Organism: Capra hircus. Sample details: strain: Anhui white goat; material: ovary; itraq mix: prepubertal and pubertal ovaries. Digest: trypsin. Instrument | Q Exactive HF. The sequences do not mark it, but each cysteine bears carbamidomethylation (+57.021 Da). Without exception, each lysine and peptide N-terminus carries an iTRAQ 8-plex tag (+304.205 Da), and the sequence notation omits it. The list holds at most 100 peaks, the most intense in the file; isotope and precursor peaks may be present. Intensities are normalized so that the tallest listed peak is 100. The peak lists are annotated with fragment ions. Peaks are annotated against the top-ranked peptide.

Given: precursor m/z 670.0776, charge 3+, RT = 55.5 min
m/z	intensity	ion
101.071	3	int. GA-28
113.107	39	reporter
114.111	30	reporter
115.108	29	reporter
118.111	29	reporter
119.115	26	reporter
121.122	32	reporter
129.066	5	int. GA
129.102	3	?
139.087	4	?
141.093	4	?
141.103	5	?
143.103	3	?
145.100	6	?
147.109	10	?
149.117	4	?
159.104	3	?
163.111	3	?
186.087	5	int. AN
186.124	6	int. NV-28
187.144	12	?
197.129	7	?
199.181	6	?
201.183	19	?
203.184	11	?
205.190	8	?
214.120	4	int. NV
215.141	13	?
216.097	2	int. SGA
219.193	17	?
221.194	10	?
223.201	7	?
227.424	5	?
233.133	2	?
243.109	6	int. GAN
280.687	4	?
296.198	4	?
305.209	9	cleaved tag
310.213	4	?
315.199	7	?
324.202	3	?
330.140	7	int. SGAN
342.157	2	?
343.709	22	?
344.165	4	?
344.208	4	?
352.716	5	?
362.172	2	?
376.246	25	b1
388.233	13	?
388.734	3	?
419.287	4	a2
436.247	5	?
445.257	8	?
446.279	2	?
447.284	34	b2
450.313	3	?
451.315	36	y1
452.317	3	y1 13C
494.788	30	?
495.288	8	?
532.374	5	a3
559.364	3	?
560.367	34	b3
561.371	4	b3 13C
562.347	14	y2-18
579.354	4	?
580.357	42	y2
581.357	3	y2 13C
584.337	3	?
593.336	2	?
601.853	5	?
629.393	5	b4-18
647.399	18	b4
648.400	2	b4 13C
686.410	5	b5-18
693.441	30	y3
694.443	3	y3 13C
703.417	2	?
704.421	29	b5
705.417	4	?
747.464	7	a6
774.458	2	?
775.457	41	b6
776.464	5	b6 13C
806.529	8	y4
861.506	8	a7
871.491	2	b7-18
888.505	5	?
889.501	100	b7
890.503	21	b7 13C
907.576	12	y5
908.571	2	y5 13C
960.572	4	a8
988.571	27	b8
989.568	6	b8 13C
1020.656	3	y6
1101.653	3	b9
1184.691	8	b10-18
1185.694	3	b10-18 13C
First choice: AALSGANVLTLIEK - confident, 99%
Elemental formula: C76[13C]14H158N22[15N]2O26
Cleavages seen: 13 of 13
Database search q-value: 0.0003